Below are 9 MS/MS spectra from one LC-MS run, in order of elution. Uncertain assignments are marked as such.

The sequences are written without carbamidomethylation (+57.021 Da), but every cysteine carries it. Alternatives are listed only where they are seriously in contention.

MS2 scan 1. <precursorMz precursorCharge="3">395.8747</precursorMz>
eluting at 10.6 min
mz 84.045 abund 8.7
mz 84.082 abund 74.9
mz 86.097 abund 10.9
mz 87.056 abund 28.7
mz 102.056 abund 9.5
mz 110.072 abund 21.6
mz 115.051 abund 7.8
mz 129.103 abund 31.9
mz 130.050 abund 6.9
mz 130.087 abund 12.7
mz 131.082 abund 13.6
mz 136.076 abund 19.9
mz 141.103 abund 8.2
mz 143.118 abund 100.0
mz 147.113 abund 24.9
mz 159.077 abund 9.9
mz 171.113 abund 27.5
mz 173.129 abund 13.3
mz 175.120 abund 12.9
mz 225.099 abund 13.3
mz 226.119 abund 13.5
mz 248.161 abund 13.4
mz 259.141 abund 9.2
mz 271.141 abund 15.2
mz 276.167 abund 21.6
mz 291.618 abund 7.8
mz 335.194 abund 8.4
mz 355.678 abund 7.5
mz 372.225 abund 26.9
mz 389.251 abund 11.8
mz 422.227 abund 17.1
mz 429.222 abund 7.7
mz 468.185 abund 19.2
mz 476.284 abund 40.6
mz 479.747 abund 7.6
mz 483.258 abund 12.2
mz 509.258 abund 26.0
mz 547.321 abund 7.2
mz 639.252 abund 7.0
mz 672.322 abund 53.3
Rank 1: GGVGAMGKAFYK
ID confidence: tentative
Identified fragments: 147.113: y1, 115.051: b2, 271.141: b4, 129.103: y1-H2O, 130.087: y1-NH3, 87.056: a2, 84.082: imm. K-NH3, 136.076: imm. Y

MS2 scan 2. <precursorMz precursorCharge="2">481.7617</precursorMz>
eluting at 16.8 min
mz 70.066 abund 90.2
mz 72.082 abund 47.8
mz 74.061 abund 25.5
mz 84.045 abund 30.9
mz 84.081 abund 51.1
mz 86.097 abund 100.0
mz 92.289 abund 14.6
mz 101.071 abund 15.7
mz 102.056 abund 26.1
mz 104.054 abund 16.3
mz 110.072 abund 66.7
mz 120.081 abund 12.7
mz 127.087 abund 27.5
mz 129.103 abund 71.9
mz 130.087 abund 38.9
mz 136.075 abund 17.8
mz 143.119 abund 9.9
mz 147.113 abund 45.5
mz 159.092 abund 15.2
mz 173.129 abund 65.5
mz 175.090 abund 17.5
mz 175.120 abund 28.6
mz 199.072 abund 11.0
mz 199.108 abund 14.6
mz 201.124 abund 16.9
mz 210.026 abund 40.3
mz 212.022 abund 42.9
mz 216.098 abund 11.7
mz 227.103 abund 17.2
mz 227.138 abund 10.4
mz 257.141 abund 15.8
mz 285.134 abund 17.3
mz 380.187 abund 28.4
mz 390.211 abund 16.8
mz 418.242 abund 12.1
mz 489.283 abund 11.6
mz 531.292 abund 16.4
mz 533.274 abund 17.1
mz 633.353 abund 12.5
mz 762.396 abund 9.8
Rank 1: unidentified

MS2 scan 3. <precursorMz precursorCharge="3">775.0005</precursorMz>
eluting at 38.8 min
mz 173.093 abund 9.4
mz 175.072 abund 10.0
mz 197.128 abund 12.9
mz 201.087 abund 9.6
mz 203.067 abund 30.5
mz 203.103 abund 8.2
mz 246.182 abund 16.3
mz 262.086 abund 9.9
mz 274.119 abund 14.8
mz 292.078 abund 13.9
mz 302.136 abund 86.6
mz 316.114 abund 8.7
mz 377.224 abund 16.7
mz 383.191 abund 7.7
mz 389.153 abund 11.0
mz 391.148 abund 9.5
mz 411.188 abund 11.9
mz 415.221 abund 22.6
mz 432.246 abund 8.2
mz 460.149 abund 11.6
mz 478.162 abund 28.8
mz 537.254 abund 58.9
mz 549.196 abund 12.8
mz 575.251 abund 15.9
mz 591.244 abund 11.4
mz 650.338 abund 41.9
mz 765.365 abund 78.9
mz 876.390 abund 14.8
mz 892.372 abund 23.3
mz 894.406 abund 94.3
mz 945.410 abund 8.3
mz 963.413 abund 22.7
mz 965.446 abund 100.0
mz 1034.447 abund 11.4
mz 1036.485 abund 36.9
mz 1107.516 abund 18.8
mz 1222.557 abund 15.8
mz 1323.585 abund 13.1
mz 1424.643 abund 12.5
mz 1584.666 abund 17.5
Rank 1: no peptide assigned

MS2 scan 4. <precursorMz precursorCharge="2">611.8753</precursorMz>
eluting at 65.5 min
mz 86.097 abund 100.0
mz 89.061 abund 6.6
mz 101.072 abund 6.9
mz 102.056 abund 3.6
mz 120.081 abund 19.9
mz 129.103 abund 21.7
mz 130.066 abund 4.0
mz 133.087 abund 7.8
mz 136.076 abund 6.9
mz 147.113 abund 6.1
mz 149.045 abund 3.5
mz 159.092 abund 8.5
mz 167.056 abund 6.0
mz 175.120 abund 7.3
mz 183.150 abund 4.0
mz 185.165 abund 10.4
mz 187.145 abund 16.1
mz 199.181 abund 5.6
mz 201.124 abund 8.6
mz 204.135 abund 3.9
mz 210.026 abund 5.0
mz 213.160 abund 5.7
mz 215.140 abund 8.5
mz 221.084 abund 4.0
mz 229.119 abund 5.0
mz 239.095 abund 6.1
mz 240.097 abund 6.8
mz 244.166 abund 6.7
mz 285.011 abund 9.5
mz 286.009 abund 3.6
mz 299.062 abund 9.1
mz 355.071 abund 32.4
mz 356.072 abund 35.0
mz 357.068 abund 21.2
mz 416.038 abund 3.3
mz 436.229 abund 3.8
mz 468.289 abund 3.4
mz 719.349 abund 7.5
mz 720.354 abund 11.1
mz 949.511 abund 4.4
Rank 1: unidentified

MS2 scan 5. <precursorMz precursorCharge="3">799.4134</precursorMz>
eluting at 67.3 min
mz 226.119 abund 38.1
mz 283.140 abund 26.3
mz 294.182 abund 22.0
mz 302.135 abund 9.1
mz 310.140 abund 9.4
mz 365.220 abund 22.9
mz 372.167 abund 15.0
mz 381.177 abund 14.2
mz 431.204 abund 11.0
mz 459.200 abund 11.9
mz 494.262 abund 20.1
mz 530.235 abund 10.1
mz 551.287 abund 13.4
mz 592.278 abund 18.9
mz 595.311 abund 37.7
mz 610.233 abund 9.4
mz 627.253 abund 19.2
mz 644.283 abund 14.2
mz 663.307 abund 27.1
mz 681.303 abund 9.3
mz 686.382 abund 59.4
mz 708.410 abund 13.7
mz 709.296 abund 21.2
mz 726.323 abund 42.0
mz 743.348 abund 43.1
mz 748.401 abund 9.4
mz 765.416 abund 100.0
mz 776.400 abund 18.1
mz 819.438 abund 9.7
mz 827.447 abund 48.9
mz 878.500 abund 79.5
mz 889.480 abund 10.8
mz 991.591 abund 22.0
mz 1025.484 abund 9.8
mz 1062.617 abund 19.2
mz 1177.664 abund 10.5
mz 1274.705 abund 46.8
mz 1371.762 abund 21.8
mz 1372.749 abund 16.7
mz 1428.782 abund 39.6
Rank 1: none found

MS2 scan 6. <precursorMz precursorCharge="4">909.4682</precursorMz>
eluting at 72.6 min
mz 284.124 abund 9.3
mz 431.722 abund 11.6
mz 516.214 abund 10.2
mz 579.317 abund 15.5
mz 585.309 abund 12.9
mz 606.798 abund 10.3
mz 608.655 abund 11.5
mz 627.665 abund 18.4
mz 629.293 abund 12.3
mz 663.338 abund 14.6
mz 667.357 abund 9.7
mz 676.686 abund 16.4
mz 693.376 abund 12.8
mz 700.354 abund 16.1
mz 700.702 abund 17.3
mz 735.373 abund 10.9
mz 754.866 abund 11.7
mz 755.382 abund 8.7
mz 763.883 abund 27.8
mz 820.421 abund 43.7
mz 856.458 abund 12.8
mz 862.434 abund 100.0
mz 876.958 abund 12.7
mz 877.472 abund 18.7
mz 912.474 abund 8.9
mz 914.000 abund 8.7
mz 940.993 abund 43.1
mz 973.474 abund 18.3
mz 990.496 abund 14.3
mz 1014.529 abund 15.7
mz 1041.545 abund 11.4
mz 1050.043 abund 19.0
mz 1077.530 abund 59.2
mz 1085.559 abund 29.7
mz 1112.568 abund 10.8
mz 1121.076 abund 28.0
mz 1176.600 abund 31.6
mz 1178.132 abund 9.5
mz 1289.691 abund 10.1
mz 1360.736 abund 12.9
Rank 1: no confident match

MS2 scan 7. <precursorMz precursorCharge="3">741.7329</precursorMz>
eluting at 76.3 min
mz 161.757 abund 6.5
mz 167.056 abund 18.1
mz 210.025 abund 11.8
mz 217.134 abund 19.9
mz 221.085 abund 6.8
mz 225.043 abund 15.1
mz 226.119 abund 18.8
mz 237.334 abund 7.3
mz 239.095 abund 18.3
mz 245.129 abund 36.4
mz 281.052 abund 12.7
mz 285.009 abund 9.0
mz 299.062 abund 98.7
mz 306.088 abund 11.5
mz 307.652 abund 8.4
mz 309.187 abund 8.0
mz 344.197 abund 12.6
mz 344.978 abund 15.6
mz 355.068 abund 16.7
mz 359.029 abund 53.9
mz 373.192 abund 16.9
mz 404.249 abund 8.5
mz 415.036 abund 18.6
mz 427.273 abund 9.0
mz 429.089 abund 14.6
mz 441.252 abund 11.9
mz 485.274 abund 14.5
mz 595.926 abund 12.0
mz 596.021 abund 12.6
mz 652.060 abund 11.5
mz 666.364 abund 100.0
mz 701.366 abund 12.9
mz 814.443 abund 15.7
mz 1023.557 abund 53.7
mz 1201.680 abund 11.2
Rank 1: no peptide assigned

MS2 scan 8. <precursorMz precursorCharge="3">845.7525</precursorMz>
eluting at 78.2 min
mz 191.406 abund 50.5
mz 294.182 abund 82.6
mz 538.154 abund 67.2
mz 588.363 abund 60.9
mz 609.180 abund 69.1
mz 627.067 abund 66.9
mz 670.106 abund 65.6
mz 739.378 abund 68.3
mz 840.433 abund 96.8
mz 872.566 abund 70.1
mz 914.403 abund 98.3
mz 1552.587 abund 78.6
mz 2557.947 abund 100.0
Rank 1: GAMQSNDPLPLTVEELTASWFTK
ID confidence: tentative
Identified fragments: 739.378: y6, 840.433: y7, 914.403: b9

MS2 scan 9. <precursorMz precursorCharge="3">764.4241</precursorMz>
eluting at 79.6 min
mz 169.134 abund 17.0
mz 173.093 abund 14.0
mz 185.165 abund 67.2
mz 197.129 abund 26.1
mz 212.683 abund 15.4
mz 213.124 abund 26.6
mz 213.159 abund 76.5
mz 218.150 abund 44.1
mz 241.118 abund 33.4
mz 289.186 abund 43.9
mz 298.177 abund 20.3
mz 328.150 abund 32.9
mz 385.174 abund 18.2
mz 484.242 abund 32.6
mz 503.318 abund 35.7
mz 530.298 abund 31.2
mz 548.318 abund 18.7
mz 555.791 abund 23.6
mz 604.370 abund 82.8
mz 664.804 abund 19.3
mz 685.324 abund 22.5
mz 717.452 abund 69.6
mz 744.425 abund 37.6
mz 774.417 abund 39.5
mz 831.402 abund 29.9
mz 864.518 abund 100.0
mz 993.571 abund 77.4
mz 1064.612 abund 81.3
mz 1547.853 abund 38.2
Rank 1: not identified

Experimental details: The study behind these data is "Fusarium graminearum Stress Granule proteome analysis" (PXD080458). The analysed material came from Fusarium graminearum. Conditions of this sample: extract: stress granule-enriched fraction. Digestion protease: trypsin. Measured on Q Exactive.